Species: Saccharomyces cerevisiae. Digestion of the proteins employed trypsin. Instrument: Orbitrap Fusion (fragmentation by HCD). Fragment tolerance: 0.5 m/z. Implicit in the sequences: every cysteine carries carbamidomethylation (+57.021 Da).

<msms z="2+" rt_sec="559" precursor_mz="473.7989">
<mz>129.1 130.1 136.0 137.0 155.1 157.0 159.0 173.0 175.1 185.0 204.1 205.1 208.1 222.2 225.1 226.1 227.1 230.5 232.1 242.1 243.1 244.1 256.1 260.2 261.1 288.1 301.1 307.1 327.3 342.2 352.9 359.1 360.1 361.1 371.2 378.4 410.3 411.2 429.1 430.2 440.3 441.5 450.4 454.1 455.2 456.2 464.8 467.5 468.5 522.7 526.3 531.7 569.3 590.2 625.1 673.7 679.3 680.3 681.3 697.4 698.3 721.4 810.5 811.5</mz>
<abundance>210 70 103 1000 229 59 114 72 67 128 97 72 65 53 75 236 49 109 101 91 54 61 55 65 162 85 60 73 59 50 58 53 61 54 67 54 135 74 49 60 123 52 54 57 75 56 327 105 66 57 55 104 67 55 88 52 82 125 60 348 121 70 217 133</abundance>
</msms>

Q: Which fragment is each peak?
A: 155.1 -> y(1) | 226.1 -> y(2) | 440.3 -> y(4) | 569.3 -> y(5) | 697.4 -> y(6) | 810.5 -> y(7) | 721.4 -> b(6) | 137.0 -> y(1)-18 | 208.1 -> y(2)-18 | 679.3 -> y(6)-18 | 680.3 -> y(6)-17 | 232.1 -> b(2)-18 | 360.1 -> b(3)-18 | 222.2 -> a(2) | 464.8 -> prec-18^2 | 681.3 -> y(6)-17 iso1 | 698.3 -> y(6) iso1 | 811.5 -> y(7) iso1

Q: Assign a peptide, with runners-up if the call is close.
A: K(+8.01)IQETLAK(+8.01) (0.99)

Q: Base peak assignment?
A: Identity of m/z 137.0: y(1)-18 - the last residue (K), charge 1+ after loss of water.

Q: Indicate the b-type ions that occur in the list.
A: b6.

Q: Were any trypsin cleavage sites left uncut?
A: There are none.

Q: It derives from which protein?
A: Mitochondrial import receptor subunit TOM70 (TOM70, P07213), residues 603 to 610.